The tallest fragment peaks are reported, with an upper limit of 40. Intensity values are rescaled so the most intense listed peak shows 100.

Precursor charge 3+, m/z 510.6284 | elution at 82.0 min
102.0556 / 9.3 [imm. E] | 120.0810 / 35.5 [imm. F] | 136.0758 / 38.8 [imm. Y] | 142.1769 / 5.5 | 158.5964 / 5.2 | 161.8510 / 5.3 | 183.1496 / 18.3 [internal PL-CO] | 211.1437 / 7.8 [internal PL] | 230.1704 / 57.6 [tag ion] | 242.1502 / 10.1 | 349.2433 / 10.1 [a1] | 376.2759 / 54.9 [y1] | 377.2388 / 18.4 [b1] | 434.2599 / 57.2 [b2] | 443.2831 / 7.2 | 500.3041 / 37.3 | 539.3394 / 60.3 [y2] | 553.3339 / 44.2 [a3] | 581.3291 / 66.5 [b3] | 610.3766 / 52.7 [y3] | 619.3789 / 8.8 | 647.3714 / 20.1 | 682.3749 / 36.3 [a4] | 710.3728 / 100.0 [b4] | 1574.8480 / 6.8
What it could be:
1. [TMT6plex]-FGFEPLAYK[TMT6plex] (99%)
Elemental formula: C70[13C]8H114N12[15N]2O17
Calculated monoisotopic mass: 1528.8695 Da
Error: -4.0 ppm
Order taken from the database: P5-L6

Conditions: Source species: Danio rerio. Sample conditions: material: liver; time: 21 days exposure. Digestion was done with trypsin. MS/MS acquired on Q Exactive.